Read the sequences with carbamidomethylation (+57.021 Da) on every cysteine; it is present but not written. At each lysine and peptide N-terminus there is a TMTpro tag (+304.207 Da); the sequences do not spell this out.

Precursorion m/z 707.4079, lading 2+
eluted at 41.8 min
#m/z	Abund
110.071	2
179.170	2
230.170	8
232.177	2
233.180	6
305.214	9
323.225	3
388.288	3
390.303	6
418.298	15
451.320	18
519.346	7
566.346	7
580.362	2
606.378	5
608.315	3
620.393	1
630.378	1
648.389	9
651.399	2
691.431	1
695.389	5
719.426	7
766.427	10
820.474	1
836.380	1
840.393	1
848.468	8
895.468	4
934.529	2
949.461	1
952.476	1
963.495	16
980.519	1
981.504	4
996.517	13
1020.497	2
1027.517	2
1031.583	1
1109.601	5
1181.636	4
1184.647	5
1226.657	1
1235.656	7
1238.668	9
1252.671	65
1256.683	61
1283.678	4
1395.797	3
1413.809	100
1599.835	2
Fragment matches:
whole tag 305.214
a1 390.303
b1 418.298
y1 451.320
b2 519.346
y2 566.346
a3 620.393
b3-H2O 630.378
b3 648.389
a4 691.431
y3 695.389
b4 719.426
y4 766.427
a5 820.474
b5 848.468
y5 895.468
b6 963.495
y6 996.517
p 1413.809
Peptide: LTEAEDK
Posterior probability: 0.99
PTMs: only the fixed ones | Molecular formula: C49[13C]14H106N10[15N]4O21 | Error: +0.3 ppm | Cleavages seen: 6 of 6 | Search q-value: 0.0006 | Protein: Rab GTPase-binding effector protein 1 (Rabep1, O35550) | Residues: 202-208 | Protein's organism: Rattus norvegicus | Residues whose order the peaks leave open: none

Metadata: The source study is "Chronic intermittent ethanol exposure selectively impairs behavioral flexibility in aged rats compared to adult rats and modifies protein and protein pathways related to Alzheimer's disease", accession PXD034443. Sample source (organism): Rattus norvegicus. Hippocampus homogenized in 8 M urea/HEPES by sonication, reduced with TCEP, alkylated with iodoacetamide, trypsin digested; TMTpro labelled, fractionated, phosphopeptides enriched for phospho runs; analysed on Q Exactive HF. The sample: material: hippocampus; time: aged (70 weeks old at start); tmt mix: ethanol gavage and water gavage rats; fraction: 19. Protease used: trypsin. Instrument of acquisition: Q Exactive HF.